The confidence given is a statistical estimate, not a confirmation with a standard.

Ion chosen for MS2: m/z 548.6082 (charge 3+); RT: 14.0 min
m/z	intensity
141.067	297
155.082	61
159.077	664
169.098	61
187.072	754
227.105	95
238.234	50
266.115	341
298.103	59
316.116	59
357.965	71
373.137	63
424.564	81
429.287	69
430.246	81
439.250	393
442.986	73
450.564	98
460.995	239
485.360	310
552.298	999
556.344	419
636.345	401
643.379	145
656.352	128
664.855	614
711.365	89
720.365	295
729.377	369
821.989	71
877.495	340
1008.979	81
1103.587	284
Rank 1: GEEGPAPEPHSPPSKK (confidence 0.90)
Mods: none
Calculated mass: 1642.7951 Da
Precursor error: +4.7 ppm
Intensity explained: 75%
Bonds covered: 7 of 15
Species: Homo sapiens
Order not shown by the fragments: G1-E2, P5-A6, P7-E8, P9-H10, P12-K16
Marked peaks:
| m/z | ion |
|---|---|
| 155.082 | int(GP) |
| 159.077 | a2 |
| 169.098 | int(PA) |
| 187.072 | b2 |
| 227.105 | int(PE) |
| 298.103 | b3-H2O |
| 316.116 | b3 |
| 373.137 | b4 |
| 430.246 | y8-H2O²⁺ |
| 439.250 | y8²⁺ |
| 552.298 | y10²⁺ |
| 556.344 | y5 |
| 636.345 | y12²⁺ |
| 643.379 | y6 |
| 664.855 | y13²⁺ |
| 720.365 | y14-H2O²⁺ |
| 729.377 | y14²⁺ |
| 877.495 | y8 |
| 1103.587 | y10 |

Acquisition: The biological source of the sample is Homo sapiens. Fragmentation | HCD.